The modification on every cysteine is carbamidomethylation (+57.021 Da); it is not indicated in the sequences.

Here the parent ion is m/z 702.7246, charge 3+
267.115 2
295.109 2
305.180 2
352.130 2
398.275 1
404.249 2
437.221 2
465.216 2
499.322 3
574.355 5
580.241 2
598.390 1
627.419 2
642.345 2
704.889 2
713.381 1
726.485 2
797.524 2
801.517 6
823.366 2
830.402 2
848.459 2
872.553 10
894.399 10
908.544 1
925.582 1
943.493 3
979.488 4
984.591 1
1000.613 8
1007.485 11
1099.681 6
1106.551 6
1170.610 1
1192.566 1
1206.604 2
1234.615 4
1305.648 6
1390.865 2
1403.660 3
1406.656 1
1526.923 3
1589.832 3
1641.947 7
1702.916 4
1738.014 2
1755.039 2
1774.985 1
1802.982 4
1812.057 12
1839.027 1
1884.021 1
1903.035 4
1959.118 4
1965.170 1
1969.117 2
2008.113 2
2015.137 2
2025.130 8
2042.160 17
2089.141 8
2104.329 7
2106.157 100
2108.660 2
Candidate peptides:
- M[Oxidation]FIGDLDKVVNLLLSLSGR, probability 60%
Neutral mass: 2105.152 Da
Peak identities:
267.115 2 a(2)+
295.109 2 b(2)+
305.180 2 ?
352.130 2 ?
398.275 1 ?
404.249 2 ?
437.221 2 a(4)+
465.216 2 b(4)+
499.322 3 ?
574.355 5 ?
580.241 2 b(5)+
598.390 1 ?
627.419 2 ?
642.345 2 ?
704.889 2 ?
713.381 1 ?
726.485 2 ?
797.524 2 ?
801.517 6 ?
823.366 2 ?
830.402 2 ?
848.459 2 ?
872.553 10 ?
894.399 10 ?
908.544 1 ?
925.582 1 ?
943.493 3 ?
979.488 4 ?
984.591 1 ?
1000.613 8 ?
1007.485 11 ?
1099.681 6 ?
1106.551 6 ?
1170.610 1 ?
1192.566 1 ?
1206.604 2 ?
1234.615 4 ?
1305.648 6 ?
1390.865 2 ?
1403.660 3 ?
1406.656 1 ?
1526.923 3 y(14)+
1589.832 3 ?
1641.947 7 y(15)+
1702.916 4 ?
1738.014 2 ?
1755.039 2 ?
1774.985 1 ?
1802.982 4 ?
1812.057 12 y(17)+
1839.027 1 ?
1884.021 1 ?
1903.035 4 ?
1959.118 4 y(18)+
1965.170 1 ?
1969.117 2 ?
2008.113 2 ?
2015.137 2 ?
2025.130 8 ?
2042.160 17 ?
2089.141 8 ?
2104.329 7 ?
2106.157 100 precursor+
2108.660 2 ?

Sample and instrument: The sample analysed here came from Mus musculus. The study examines the role of Lima1 in mouse embryos and pluripotent stem cells, including its control by the naive pluripotency circuit and its function in membrane blebbing and mitochondrial energetics. This proteomics dataset identifies potential Lima1 interactors by proximity-dependent biotinylation followed by enrichment of biotinylated peptides. Sample details: treatment: proximity-dependent biotinylation of Lima1 interactors; extract: anti-biotin antibody enrichment of biotinylated peptides. Enzymatic digestion was performed using trypsin. The instrument in this experiment was timsTOF Pro. Peaks come from MaxQuant's processed lists, in which most multiply charged fragments are given as 1+.